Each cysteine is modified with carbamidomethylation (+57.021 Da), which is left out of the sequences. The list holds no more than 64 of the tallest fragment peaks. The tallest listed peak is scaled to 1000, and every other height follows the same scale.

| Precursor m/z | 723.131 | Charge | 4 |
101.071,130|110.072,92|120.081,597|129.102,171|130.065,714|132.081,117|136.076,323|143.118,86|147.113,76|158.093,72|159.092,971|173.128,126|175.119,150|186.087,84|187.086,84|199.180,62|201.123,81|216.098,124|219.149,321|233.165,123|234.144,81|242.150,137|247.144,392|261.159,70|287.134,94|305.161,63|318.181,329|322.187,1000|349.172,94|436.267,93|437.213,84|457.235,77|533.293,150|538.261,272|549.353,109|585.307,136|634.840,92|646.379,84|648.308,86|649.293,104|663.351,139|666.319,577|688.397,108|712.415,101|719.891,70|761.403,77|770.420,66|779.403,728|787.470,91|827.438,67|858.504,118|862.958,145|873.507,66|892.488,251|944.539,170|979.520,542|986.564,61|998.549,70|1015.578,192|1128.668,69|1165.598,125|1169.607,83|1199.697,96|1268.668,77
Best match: KGLHLYGTQGNVGLTNAWSIIQTDFR 99%
Modifications: none | Chemical formula: C130H201N37O38 | Theoretical neutral mass: 2888.4933 Da | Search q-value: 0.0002
Fragment ions:
  101.071 Q immonium
  110.072 H immonium
  120.081 F immonium
  136.076 Y immonium
  158.093 y1-NH3
  159.092 W immonium
  173.128 internal SI-CO
  175.119 y1
  186.087 internal QG
  201.123 internal SI
  216.098 internal TN
  242.150 internal IQ
  287.134 internal GTQ
  305.161 y2-NH3
  322.187 y2
  436.267 b4
  437.213 y3
  538.261 y4
  549.353 b5
  585.307 b11^2+
  634.840 b12^2+
  648.308 y5-H2O
  649.293 y5-NH3
  663.351 b13^2+
  666.319 y5
  712.415 b6
  719.891 b14^2+
  770.420 b15^2+
  779.403 y6
  827.438 b16^2+
  862.958 b17^2+
  892.488 y7
  979.520 y8
  998.549 b9
  1165.598 y9
  1169.607 b11
  1268.668 b12

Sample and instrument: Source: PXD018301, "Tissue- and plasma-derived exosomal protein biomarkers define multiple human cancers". The study's record names Homo sapiens and Mus musculus. Sample conditions: strain: Pan02 (pancreatic cancer cell line); material: exosomes from cell culture supernatant; extract: sequential ultracentrifugation, tryptic digest. The digesting enzyme was trypsin. MS/MS fragmentation: HCD.